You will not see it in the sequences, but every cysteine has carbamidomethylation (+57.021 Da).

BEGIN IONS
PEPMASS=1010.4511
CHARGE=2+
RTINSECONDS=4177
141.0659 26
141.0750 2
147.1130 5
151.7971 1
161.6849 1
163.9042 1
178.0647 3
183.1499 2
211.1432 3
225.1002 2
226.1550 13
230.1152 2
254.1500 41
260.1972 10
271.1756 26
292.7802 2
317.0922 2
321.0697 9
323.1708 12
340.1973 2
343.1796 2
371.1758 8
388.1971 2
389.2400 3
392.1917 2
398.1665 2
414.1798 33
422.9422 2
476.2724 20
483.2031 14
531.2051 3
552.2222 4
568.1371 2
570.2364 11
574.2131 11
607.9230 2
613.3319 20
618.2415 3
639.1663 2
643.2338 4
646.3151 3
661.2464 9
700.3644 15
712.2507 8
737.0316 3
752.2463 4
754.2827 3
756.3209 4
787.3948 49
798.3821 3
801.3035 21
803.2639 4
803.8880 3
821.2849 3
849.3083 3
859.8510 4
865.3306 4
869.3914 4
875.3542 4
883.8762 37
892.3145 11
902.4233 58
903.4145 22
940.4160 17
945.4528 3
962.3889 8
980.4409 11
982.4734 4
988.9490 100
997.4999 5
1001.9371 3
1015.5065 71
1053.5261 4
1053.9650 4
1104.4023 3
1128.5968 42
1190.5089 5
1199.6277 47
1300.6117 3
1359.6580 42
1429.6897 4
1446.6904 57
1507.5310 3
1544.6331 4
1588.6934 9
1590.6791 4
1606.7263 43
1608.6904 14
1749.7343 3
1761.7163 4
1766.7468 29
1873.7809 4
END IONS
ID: [Carbamyl]-PLCCSCALLDSSHSELK
Certainty: 99%
Also possible: n/a
Mods: carbamylation on the N-terminus
Calculated monoisotopic mass: 2018.8860 Da
Mass error: +0.8 ppm
Matched intensity: 65%
From protein: Protein PML (PML, P29590)
Protein's organism: Homo sapiens
Peak assignments:
  147.1130 y1
  260.1972 y2
  389.2400 y3
  476.2724 y4
  613.3319 y5
  700.3644 y6
  787.3948 y7
  902.4233 y8
  1015.5065 y9
  1128.5968 y10
  1199.6277 y11
  1359.6580 y12
  1446.6904 y13
  1606.7263 y14
  1766.7468 y15
  883.8762 y15²⁺
  940.4160 y16²⁺
  141.0659 b1
  254.1500 b2
  414.1798 b3
  574.2131 b4
  661.2464 b5
  892.3145 b7
  1544.6331 b13
  1873.7809 b16
  997.4999 y9-H2O
  1749.7343 y15-NH3
  643.2338 b5-H2O
  803.2639 b6-H2O
  226.1550 a2
  1001.9371 parent-NH3²⁺
  225.1002 SH internal
  321.0697 CC internal

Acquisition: The biological material was derived from Homo sapiens. The sample: strain: U2OS; treatment: untreated; time: 0 h; extract: His10-SUMO-2 conjugate purification (denaturing). Digestion: trypsin. Peptide fragmentation: HCD.